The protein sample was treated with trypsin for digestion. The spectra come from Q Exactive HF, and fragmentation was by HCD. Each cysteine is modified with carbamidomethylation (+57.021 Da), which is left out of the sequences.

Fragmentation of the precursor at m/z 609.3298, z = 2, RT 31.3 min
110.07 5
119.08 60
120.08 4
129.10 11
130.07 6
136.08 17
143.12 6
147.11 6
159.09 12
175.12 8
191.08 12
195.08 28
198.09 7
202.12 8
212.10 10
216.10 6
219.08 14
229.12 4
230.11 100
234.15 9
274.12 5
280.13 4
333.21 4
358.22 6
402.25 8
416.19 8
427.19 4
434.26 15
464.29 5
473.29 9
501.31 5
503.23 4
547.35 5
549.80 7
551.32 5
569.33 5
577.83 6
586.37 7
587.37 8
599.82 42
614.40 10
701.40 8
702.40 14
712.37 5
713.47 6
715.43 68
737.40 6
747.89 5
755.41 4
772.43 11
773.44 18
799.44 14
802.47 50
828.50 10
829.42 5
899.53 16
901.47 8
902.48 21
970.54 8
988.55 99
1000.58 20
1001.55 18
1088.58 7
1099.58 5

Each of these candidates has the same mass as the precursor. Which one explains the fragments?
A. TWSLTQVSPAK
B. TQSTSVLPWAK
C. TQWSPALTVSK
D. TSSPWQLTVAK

Answer: C
The number of matched b and y ions is 1 for A, 3 for B, 12 for C and 1 for D.

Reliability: 99%
Annotated peaks:
129.10 → y1-H2O
147.11 → y1
159.09 → immonium W
202.12 → a2
212.10 → b2-H2O
230.11 → b2
234.15 → y2
274.12 → int. WS
333.21 → y3
358.22 → y7^2
416.19 → b3
434.26 → y4
503.23 → b4
547.35 → y5
549.80 → y10-H2O^2
569.33 → int. PALTVS
715.43 → y7
802.47 → y8
970.54 → y9-H2O
988.55 → y9
1099.58 → y10-NH3
Looks chimeric with: QSVEADIANLR/2 at m/z 608.32, with y1 175.12, b2 216.10, y3 402.25, y4 473.29, y5 586.37, y7 772.43